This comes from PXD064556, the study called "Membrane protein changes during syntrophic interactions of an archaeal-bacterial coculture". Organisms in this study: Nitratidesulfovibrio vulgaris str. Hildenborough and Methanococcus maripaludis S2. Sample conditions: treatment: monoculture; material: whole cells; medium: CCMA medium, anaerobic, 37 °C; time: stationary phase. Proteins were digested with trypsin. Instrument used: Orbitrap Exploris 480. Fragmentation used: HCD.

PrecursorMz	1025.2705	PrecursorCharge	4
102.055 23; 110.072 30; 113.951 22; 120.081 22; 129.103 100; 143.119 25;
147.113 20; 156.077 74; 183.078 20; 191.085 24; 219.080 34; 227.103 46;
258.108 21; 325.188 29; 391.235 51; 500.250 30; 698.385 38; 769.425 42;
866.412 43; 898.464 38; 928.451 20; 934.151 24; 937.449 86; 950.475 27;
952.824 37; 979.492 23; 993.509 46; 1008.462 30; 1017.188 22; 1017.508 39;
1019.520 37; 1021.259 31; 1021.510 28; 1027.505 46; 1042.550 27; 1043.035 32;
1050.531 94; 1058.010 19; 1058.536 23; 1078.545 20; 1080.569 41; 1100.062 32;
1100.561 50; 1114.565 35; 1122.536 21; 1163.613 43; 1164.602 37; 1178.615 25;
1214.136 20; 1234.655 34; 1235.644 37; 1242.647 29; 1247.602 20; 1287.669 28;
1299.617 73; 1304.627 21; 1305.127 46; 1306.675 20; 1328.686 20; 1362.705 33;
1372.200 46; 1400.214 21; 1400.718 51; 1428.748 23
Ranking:
- RAIEEVAEETGNPEFAKLVDYMDKGAAIIATEMNPFK, probability 90%
Chemical formula: C181H285N45O59S2 | Theoretical neutral mass: 4097.0126 Da | Matched intensity: 48% | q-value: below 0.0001 | Protein: Large ribosomal subunit protein uL10 (rpl10, Q6M0L1) | Organism: Methanococcus maripaludis | Measured neutral mass: 4097.053 Da | Stretches of unproven order: R1-V6, T10-N12, P13-V19, Y21-D23, G25-A26, T31-N34, P35-F36
Explained peaks: 129.10: y1-H2O; 1050.53: y9; 937.45: y8; 1299.62: b12; 1400.72: y25++ 13C; 391.24: y3; 1100.56: b20++ 13C; 1027.51: b9; 1305.13: b23++ 13C; 1163.61: y10; 866.41: y7; 769.43: b7; 898.46: b8; 698.39: b6; 1234.66: y11; 1362.71: y13; 1100.06: b20++; 1287.67: y12-H2O; 950.48: y17++; 1042.55: b19++; 102.06: imm E; 120.08: imm F; 1400.21: y25++; 1304.63: b23++; 147.11: y1